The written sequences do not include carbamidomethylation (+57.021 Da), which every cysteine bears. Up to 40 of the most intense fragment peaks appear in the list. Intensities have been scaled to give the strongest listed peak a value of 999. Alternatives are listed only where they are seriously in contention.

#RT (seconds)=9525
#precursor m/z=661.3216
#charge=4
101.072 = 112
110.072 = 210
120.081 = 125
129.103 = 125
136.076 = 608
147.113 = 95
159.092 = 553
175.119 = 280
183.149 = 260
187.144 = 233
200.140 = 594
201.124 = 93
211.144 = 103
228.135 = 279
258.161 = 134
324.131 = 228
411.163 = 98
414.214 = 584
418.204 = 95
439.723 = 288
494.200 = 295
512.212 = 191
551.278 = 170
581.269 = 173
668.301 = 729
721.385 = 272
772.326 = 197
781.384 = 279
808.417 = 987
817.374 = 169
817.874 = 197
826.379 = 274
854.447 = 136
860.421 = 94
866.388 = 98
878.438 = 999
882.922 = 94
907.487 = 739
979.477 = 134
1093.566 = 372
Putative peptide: DAHSTPYYYARPQTLPLSYQDR (secure, 99%)
Mods: none
Molecular formula: C119H172N32O37
Calculated monoisotopic mass: 2641.2561 Da
Precursor error: +0.4 ppm
Intensity explained: 54%
Cleavages seen: 12 of 21
Protein match: Gamma-tubulin complex component 3 (TUBGCP3, Q96CW5)
Protein positions: 125-146
Measured neutral mass: 2641.257 Da
Interpreted peaks: 175.119 (y1), 418.204 (y3), 581.269 (y4), 668.301 (y5), 781.384 (y6), 878.438 (y7), 439.723 (y7++), 854.447 (y14++), 324.131 (b3), 411.163 (b4), 512.212 (b5), 772.326 (b7), 826.379 (b14++), 882.922 (b15++), 860.421 (y7-H2O), 494.200 (b5-H2O), 817.374 (b14-H2O++), 817.874 (b14-NH3++), 979.477 (b17-NH3++), 183.149 (int LP-CO), 201.124 (int LS), 211.144 (int LP), 101.072 (imm. Q), 110.072 (imm. H), 136.076 (imm. Y)

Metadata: The analysed material came from Homo sapiens. The sample: material: cell line; strain: PEO1. The peptides come from proteins digested with trypsin. Fragmentation type: HCD.